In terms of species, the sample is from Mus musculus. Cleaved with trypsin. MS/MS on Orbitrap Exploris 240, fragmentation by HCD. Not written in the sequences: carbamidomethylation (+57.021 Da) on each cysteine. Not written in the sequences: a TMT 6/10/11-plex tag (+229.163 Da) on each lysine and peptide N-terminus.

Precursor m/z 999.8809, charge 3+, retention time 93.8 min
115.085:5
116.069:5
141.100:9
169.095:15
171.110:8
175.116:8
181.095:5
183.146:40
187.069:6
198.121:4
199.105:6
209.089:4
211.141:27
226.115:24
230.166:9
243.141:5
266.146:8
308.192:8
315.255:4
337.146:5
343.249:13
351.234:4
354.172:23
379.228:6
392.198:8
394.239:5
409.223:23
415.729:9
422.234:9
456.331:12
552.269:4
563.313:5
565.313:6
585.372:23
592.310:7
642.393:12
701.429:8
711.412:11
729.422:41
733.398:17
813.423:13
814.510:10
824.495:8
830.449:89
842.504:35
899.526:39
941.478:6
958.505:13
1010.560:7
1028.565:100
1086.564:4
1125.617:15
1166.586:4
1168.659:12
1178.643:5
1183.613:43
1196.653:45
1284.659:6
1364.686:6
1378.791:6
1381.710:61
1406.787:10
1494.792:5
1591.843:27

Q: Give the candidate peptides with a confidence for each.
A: LLEGSLGEPAPLPLPTPQQPPAGVPHR
Posterior probability: 0.99

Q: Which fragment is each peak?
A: 141.10: internal PA-CO, 169.10: internal PA, 171.11: internal LG, 175.12: y1, 181.10: internal PT-H2O, 183.15: internal PL-CO, 187.07: internal EG, 198.12: internal PQ-CO, 199.11: internal PT, 211.14: internal PL, 226.12: internal PQ, 230.17: whole tag, 266.15: internal PAP, 308.19: internal PLP, 315.26: a1, 343.25: b1, 354.17: internal PQQ, 379.23: internal PAPL, 392.20: y3-NH3, 409.22: y3, 415.73: y8 2+, 422.23: internal PPAGV, 456.33: b2, 552.27: internal PTPQQ, 565.31: y5, 585.37: b3, 592.31: y11 2+, 642.39: b4, 701.43: a5, 711.41: b5-H2O, 729.42: b5, 733.40: y7, 813.42: y8-NH3, 814.51: a6, 824.50: b6-H2O, 830.45: y8, 842.50: b6, 899.53: b7, 941.48: y9-NH3, 958.51: y9, 1010.56: b8-H2O, 1028.57: b8, 1086.56: y10, 1125.62: b9, 1166.59: y11-NH3, 1168.66: a10, 1183.61: y11, 1196.65: b10, 1284.66: y12, 1364.69: y13-NH3, 1378.79: a12, 1381.71: y13, 1406.79: b12, 1494.79: y14, 1591.84: y15